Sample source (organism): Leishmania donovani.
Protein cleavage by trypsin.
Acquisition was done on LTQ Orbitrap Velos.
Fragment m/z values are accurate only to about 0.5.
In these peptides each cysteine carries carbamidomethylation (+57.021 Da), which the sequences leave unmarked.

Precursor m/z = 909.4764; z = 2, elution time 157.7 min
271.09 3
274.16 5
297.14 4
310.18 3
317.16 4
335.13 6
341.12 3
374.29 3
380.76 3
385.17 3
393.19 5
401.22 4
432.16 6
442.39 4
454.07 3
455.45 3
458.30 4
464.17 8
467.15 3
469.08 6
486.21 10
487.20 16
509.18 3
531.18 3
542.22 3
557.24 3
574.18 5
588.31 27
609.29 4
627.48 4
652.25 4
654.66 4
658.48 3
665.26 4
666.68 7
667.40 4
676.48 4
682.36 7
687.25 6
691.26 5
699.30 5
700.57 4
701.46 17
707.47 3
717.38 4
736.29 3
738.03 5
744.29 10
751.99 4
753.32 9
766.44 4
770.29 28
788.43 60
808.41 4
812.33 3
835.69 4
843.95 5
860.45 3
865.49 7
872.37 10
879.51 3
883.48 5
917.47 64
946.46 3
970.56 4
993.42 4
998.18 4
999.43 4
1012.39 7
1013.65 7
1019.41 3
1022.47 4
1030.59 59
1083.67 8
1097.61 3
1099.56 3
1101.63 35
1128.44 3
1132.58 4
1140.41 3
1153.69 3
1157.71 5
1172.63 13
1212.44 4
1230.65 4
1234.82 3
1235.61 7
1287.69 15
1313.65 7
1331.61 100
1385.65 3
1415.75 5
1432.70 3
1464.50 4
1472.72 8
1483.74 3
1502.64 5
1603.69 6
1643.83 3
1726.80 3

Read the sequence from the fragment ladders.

The precursor at m/z 909.4764 with charge 2+ has a neutral mass of 1816.938 Da.

With water plus a proton (19.018) as the starting point, the y ladder from the C-terminus reads:
y2 274.16: +255.14 = possibly R + V (order not shown)
y4 487.20: +213.04 = possibly G + R, or N + V (order not shown)
y5 588.31: +101.11 = T
y6 701.46: +113.15 = L/I
y7 788.43: +86.97 = S
y8 917.47: +129.04 = E
y9 1030.59: +113.12 = L/I
y10 1101.63: +71.04 = A
y11 1172.63: +71.00 = A
y12 1287.69: +115.06 = D
y13 1415.75: +128.06 = K/Q
y14 1472.72: +56.97 = G
y15 1603.69: +130.97 = M
Taking the last y ion from MH+ leaves 214.26 = possibly D + V, or L/I + T (order not shown)

Start at 1.007 (a proton) and follow the b series from the N-terminus:
b? 531.18: +530.17 = unidentified residues
b? 717.38: +186.20 = possibly W, or A + D, or E + G, or S + V (order not shown)
b? 1230.65: +513.27 = unidentified residues
b? 1331.61: +100.96 = T
b? 1643.83: +312.22 = a mass that would fit R + R
Whole peptide (MH+, less water) minus the last b ion: 156.10 = R

Given the precursor mass, the b ion at 1643.83 and the y ion at 274.16 break bonds that are 99.04 apart: V

Together the steps give <214.26>MG(K/Q)DAALESLT<213.04>VR, with each open stretch written as its mass. L stands for leucine or isoleucine, which have the same mass.

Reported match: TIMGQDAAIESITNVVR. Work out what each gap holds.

TI weighs 214.132, for the gap of 214.26.
NV weighs 213.111, for the gap of 213.04.
Peptide mass: 1816.935 Da (calculated).

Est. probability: 0.99
Fragment ions: 274.16: y2 | 385.17: b4-H2O | 487.20: y4 | 531.18: b5 | 588.31: y5 | 699.30: b7-H2O | 701.46: y6 | 717.38: b7 | 770.29: b8-H2O | 788.43: y7 | 883.48: b9-H2O | 917.47: y8 | 1012.39: b10-H2O | 1030.59: y9 | 1083.67: y10-H2O | 1099.56: b11-H2O | 1101.63: y10 | 1172.63: y11 | 1230.65: b12 | 1287.69: y12 | 1313.65: b13-H2O | 1331.61: b13 | 1415.75: y13 | 1472.72: y14 | 1603.69: y15 | 1643.83: b16